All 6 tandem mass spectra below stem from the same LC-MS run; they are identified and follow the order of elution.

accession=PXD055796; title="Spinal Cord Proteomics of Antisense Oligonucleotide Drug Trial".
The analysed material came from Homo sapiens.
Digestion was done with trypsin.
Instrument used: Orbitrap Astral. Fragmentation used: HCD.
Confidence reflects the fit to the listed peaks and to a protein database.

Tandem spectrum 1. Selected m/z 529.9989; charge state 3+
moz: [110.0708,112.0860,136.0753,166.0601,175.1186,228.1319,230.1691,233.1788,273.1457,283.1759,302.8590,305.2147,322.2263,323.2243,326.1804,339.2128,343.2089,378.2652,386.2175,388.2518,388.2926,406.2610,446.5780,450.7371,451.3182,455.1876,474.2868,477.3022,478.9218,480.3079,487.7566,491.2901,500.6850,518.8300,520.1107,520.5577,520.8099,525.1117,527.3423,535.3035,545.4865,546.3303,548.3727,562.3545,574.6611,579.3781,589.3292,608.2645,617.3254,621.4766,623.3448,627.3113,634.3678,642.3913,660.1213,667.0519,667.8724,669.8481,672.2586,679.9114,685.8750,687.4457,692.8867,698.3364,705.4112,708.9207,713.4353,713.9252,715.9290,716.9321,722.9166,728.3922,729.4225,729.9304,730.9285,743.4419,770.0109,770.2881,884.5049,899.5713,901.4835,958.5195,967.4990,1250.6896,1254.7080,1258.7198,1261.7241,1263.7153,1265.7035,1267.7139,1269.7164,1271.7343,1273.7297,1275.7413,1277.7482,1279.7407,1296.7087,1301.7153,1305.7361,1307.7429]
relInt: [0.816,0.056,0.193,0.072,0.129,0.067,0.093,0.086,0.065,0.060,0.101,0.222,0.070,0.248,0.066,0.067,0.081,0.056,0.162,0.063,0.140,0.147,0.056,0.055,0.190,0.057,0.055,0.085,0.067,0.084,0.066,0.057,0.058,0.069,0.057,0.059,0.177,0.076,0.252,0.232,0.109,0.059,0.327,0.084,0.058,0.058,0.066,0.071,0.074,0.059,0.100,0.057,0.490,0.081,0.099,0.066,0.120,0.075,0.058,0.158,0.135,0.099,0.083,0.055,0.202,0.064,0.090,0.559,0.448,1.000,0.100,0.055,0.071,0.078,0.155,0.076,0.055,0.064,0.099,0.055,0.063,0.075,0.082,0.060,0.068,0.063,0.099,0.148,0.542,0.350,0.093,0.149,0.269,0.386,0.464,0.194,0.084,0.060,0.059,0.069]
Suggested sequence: [TMTpro]-TEVHIRPK[TMTpro], 99%
PTMs: a TMTpro tag on the N-terminus and a TMTpro tag on K8; Monoisotopic mass: 1586.9754 Da; Explained intensity: 24%; Cleavages seen: 7 of 7; Neutral mass: 1586.975 Da
Ions assigned: 110.0708 [H immonium], 634.3678 [b(3)], 548.3727 [y(2)], 527.3423 [y(6)++], 535.3035 [b(2)], 305.2147 [intact tag], 451.3182 [y(1)], 520.8099 [b(6)++], 386.2175 [b(4)++], 406.2610 [b(1)], 884.5049 [b(5)], 687.4457 [y(3)-NH3], 518.8300 [y(6)-NH3++], 112.0860 [R-NH3 immonium], 378.2652 [a(1)]

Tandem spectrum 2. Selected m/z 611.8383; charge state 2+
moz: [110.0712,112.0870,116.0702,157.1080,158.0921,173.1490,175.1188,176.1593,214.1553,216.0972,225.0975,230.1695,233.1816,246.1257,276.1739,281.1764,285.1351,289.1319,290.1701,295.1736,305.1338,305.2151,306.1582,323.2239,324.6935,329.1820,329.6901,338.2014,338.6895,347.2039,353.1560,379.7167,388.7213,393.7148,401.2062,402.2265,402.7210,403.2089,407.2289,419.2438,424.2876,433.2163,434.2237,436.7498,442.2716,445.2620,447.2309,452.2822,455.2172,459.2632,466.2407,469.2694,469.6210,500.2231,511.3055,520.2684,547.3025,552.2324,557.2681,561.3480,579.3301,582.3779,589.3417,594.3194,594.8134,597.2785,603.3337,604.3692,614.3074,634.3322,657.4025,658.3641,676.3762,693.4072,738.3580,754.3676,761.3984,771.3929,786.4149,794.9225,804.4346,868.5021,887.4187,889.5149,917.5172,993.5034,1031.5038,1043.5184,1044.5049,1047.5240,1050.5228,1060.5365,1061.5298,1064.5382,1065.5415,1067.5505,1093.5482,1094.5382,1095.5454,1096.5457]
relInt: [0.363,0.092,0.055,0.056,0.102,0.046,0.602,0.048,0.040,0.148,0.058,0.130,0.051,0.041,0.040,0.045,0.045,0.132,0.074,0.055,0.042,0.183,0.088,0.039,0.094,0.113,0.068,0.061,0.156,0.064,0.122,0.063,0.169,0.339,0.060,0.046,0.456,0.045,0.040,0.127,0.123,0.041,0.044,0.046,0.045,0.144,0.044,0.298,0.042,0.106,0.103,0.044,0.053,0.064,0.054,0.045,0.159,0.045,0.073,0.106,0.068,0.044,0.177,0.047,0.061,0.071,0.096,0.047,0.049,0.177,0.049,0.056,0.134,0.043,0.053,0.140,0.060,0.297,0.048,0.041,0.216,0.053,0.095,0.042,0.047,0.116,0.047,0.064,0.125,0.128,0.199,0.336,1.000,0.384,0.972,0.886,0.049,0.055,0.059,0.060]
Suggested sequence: [TMTpro]-FHSQLMR, 99%
PTMs: a TMTpro tag on the N-terminus; Monoisotopic mass: 1221.6613 Da; Explained intensity: 39%; Cleavages seen: 6 of 6; Neutral mass: 1221.662 Da
Ions assigned: 175.1188 [y(1)], 402.7210 [b(4)++], 110.0712 [H immonium], 393.7148 [b(4)-H2O++], 452.2822 [b(1)], 771.3929 [y(6)], 804.4346 [b(4)], 305.2151 [intact tag], 634.3322 [y(5)], 589.3417 [b(2)], 547.3025 [y(4)], 754.3676 [y(6)-NH3], 676.3762 [b(3)], 289.1319 [y(2)-NH3], 419.2438 [y(3)], 424.2876 [a(1)], 353.1560 [int(HSQ)], 329.1820 [int(SQL)], 561.3480 [a(2)], 459.2632 [b(5)++], 466.2407 [int(HSQL)], 158.0921 [y(1)-NH3], 603.3337 [precursor-NH3++], 112.0870 [R-NH3 immonium], 306.1582 [y(2)], 658.3641 [b(3)-H2O], 157.1080 [y(1)-H2O], 786.4149 [b(4)-H2O], 917.5172 [b(5)]

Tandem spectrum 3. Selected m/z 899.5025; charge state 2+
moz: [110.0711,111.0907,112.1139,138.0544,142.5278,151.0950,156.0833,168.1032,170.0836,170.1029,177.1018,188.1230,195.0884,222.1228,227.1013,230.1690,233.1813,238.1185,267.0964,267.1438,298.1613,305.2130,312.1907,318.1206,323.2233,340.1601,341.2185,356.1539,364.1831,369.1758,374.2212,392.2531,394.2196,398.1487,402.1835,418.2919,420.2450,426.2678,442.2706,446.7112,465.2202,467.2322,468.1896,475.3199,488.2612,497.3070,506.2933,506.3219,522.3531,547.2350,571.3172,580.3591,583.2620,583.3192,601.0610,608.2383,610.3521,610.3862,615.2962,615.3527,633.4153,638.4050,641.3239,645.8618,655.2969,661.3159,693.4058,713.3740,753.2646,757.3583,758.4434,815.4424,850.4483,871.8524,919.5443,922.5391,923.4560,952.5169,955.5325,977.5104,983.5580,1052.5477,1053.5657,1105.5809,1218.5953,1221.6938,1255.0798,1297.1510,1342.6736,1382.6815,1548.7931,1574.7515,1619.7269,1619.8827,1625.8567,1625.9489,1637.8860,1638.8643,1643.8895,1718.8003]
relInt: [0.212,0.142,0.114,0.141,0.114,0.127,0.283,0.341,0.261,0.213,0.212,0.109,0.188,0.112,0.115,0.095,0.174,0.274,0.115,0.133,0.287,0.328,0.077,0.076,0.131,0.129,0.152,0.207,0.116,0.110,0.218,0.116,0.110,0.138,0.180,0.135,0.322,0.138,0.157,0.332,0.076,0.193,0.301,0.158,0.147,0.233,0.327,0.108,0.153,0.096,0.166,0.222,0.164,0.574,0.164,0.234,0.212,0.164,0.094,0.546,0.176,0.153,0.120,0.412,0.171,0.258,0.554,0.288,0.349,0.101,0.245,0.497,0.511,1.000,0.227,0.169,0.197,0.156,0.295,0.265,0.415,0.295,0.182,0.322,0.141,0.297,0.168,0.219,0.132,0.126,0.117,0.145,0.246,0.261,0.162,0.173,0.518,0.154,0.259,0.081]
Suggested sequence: [TMTpro]-HEMLPASLIQAQR, 90%
PTMs: a TMTpro tag on the N-terminus; Monoisotopic mass: 1796.9892 Da; Explained intensity: 16%; Cleavages seen: 5 of 12; Neutral mass: 1796.990 Da
Ions assigned: 583.3192 [b(8)-H2O++], 615.3527 [y(5)], 815.4424 [b(4)], 983.5580 [y(9)], 305.2130 [intact tag], 1052.5477 [b(7)-H2O], 374.2212 [y(3)], 110.0711 [H immonium], 571.3172 [b(2)], 442.2706 [b(1)]

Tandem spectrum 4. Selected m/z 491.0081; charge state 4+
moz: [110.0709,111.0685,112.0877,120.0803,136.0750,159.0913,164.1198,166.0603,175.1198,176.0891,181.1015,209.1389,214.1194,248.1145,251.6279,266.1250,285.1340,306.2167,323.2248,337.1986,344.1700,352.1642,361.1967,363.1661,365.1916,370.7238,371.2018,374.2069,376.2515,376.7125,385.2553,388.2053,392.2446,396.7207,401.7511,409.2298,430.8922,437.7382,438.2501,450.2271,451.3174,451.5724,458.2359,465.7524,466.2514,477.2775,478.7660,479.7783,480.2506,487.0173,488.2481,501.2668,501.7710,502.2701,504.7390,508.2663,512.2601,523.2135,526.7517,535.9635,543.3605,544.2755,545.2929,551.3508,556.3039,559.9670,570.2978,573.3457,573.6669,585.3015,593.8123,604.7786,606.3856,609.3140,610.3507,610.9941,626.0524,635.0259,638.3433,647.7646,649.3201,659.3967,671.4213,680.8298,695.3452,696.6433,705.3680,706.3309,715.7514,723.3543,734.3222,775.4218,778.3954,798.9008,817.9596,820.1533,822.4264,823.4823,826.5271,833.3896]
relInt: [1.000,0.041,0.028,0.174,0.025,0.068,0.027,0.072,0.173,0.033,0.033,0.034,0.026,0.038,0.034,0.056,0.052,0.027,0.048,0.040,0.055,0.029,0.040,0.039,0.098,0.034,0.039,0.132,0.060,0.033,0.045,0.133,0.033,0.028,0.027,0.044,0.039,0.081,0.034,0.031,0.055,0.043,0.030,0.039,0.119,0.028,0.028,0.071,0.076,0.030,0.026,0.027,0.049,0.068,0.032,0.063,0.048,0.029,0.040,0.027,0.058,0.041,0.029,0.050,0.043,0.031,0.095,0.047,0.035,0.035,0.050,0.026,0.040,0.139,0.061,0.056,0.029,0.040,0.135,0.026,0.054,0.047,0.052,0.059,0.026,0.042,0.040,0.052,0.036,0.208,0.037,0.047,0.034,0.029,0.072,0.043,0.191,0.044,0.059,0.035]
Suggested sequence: [TMTpro]-ADFHVGAHVNTFWR, 99%
PTMs: a TMTpro tag on the N-terminus; Monoisotopic mass: 1960.0029 Da; Explained intensity: 55%; Cleavages seen: 12 of 13; Neutral mass: 1960.003 Da
Ions assigned: 110.0709 [H immonium], 723.3543 [y(5)], 822.4264 [y(6)], 120.0803 [F immonium], 175.1198 [y(1)], 609.3140 [y(4)], 638.3433 [b(3)], 388.2053 [b(4)++], 466.2514 [b(6)++], 365.1916 [int(HVGA)], 570.2978 [b(8)++], 437.7382 [b(5)++], 480.2506 [y(7)++], 159.0913 [W immonium], 508.2663 [y(3)], 610.3507 [a(3)], 376.2515 [b(1)], 266.1250 [int(GAH)], 344.1700 [y(2)-NH3], 706.3309 [y(5)-NH3], 285.1340 [int(FH)], 593.8123 [y(10)++], 501.7710 [b(7)++], 451.5724 [b(10)+++], 544.2755 [y(9)++], 361.1967 [y(2)], 363.1661 [int(NTF)], 585.3015 [y(10)-NH3++], 181.1015 [y(2)++], 112.0877 [R-NH3 immonium], 214.1194 [int(VN)]

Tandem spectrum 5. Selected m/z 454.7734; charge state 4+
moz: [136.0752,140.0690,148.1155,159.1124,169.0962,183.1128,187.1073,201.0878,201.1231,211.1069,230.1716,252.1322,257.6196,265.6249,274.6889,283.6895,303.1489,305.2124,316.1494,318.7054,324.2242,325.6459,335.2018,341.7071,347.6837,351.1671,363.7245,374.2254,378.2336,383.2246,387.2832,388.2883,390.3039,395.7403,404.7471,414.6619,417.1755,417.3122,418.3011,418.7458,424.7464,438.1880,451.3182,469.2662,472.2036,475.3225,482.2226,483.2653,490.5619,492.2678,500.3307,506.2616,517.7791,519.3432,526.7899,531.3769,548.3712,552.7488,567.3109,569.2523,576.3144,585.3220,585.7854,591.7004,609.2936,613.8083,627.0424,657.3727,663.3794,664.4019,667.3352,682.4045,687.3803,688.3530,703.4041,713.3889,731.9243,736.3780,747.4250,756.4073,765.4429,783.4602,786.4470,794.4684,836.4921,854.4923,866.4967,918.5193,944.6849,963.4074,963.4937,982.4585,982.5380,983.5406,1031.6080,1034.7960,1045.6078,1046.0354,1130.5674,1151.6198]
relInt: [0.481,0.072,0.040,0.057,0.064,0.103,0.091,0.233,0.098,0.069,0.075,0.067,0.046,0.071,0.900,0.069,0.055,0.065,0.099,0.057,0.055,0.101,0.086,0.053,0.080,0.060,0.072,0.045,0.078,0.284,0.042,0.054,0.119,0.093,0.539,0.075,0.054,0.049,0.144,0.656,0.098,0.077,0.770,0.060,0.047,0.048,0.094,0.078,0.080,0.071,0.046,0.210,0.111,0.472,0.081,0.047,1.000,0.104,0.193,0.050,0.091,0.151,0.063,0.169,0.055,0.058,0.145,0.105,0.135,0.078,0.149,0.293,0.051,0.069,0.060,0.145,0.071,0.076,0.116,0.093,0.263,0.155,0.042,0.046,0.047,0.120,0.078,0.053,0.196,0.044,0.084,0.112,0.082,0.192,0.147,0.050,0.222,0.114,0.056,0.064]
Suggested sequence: [TMTpro]-LTYTAEVSVPK[TMTpro], 99%
PTMs: a TMTpro tag on the N-terminus and a TMTpro tag on K11; Monoisotopic mass: 1815.0639 Da; Explained intensity: 41%; Cleavages seen: 9 of 10; Neutral mass: 1815.064 Da
Ions assigned: 548.3712 [y(2)], 274.6889 [y(2)++], 451.3182 [y(1)], 136.0752 [Y immonium], 519.3432 [b(2)], 682.4045 [b(3)], 383.2246 [int(VSVP)], 765.4429 [b(4)-H2O], 983.5406 [b(6)], 783.4602 [b(4)], 418.3011 [b(1)], 854.4923 [b(5)], 390.3039 [a(1)], 316.1494 [int(EVS)], 664.4019 [b(3)-H2O], 305.2124 [intact tag], 1151.6198 [b(8)-H2O], 324.2242 [y(3)++], 836.4921 [b(5)-H2O]

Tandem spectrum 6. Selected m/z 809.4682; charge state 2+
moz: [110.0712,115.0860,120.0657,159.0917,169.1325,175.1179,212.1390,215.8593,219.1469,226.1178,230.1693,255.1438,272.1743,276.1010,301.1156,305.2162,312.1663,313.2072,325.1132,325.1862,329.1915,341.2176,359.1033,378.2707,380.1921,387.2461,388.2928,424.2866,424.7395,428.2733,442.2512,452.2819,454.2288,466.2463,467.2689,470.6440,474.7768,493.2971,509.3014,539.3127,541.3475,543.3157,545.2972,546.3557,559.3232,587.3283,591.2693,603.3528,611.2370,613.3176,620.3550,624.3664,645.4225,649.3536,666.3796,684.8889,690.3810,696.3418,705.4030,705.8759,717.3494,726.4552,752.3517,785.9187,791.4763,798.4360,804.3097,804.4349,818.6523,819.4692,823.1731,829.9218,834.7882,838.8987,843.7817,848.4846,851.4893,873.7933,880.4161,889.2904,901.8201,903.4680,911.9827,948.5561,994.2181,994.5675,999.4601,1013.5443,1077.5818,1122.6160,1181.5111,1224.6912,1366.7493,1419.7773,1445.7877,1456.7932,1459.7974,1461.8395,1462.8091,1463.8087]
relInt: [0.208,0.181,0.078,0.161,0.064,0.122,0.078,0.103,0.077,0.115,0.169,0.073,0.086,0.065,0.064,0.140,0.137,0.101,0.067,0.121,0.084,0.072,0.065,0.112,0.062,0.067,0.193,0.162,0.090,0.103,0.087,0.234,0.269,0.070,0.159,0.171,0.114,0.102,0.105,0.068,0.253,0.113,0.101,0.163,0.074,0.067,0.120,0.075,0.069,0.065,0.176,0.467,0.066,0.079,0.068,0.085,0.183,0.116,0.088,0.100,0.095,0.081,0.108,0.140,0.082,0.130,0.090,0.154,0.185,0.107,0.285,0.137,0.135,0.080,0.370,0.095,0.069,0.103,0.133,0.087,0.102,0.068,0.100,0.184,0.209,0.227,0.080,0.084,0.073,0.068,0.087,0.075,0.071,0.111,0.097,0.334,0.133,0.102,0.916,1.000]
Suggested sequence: [TMTpro]-FTAPQVELVGPR, 99%
PTMs: a TMTpro tag on the N-terminus; Monoisotopic mass: 1616.9211 Da; Explained intensity: 16%; Cleavages seen: 7 of 11; Neutral mass: 1616.922 Da
Ions assigned: 624.3664 [b(3)], 541.3475 [y(5)], 452.2819 [b(1)], 994.5675 [y(9)], 948.5561 [b(6)], 424.2866 [a(1)], 305.2162 [intact tag], 312.1663 [y(3)-NH3], 175.1179 [y(1)], 272.1743 [y(2)], 329.1915 [y(3)], 255.1438 [y(2)-NH3], 1077.5818 [b(7)]